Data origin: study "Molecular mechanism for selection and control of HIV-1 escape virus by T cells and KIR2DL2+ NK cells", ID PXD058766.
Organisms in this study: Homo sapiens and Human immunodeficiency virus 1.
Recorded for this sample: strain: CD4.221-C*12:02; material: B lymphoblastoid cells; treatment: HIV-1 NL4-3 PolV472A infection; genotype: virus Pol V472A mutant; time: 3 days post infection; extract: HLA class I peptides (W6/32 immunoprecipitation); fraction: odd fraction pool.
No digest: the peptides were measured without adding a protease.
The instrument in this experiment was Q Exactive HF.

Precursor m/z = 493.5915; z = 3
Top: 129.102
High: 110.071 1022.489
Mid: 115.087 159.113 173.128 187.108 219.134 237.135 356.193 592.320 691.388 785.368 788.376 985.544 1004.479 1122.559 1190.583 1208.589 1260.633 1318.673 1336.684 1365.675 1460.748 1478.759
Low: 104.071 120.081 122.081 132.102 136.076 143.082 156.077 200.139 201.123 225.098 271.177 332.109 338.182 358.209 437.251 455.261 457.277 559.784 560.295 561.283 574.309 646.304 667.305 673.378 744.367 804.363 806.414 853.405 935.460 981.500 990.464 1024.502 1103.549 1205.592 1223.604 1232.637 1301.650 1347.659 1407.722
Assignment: AAKSVSEDVHVHSL
Probability correct: 99%
Molecular formula: C63H103N19O22
Calculated mass: 1477.7525 Da
Error: +0.1 ppm
Matched intensity: 65%
Bond coverage: 13 of 13
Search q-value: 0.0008
Source protein: Acyl-coenzyme A thioesterase 8 (ACOT8, O14734)
Protein's organism: Homo sapiens
Order not fixed by the main ion series: none
Assignments: imm. H = 110.071, a2 = 115.087, y1 = 132.102, b2 = 143.082, internal-SV-CO = 159.113, internal-SV = 187.108, internal-AK = 200.139, y2-H2O = 201.123, y2 = 219.134, internal-HS = 225.098, internal-VH = 237.135, b3 = 271.177, internal-SED = 332.109, y3-H2O = 338.182, y3 = 356.193, b4 = 358.209, y4-H2O = 437.251, y4 = 455.261, b5 = 457.277, y10 2+ = 561.283, y5-H2O = 574.309, y5 = 592.320, y6-H2O = 673.378, y6 = 691.388, b8 = 788.376, y7 = 806.414, y8 = 935.460, y9-H2O = 1004.479, y9 = 1022.489, b10 = 1024.502, y10-H2O = 1103.549, y11-H2O = 1190.583, y11 = 1208.589, a12 = 1232.637, b12 = 1260.633, y12-H2O = 1318.673, y12 = 1336.684, b13 = 1347.659, y13 = 1407.722, parent = 1478.759